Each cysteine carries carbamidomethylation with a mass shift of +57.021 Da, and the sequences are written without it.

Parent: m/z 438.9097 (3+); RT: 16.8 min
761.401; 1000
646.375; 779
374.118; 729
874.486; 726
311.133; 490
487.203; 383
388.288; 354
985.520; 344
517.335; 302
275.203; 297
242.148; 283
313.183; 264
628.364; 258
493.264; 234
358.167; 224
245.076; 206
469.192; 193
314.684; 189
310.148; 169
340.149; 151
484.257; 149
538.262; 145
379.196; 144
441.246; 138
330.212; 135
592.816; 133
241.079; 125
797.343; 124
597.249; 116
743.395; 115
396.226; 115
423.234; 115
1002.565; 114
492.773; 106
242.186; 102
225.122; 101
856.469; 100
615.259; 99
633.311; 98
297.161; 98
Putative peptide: LQAQLDEELKK (prob. 0.99)
Mass error: -9.0 ppm
Source protein: Polyunsaturated fatty acid lipoxygenase ALOX15 (Alox15, P39654)
Location: 261-271
Residues whose order the peaks leave open: L1-Q2
Fragment annotation: 225.122 b2-NH3 | 242.148 b2 | 242.186 int LK | 245.076 int DE | 275.203 y2 | 313.183 b3 | 314.684 y5-H2O++ | 374.118 int DEE | 388.288 y3 | 423.234 b4-H2O | 441.246 b4 | 487.203 int LDEE | 492.773 y8-H2O++ | 493.264 y8-NH3++ | 517.335 y4 | 592.816 y10-NH3++ | 628.364 y5-H2O | 646.375 y5 | 743.395 y6-H2O | 761.401 y6 | 856.469 y7-H2O | 874.486 y7 | 985.520 y8-NH3 | 1002.565 y8

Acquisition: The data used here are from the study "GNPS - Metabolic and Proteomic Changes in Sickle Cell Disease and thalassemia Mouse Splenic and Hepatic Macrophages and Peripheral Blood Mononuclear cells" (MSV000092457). Sample organism: Mus musculus. The study asks how macrophage metabolism and proteome are reprogrammed in two mouse models of beta-globin disorders: Berkeley sickle cell mice (Berk-ss) and beta-thalassemia mice (Hbbth3/+). Both are compared with background C57BL6/J mice. Spleen macrophages, liver macrophages and peripheral blood mononuclear cells were profiled by metabolomics and proteomics. The sample: material: spleen macrophages; health: beta-thalassemia; genotype: Hbbth3/+ (heterozygous beta1/beta2 globin deletion). The protease here was trypsin. The data come from timsTOF Pro 2.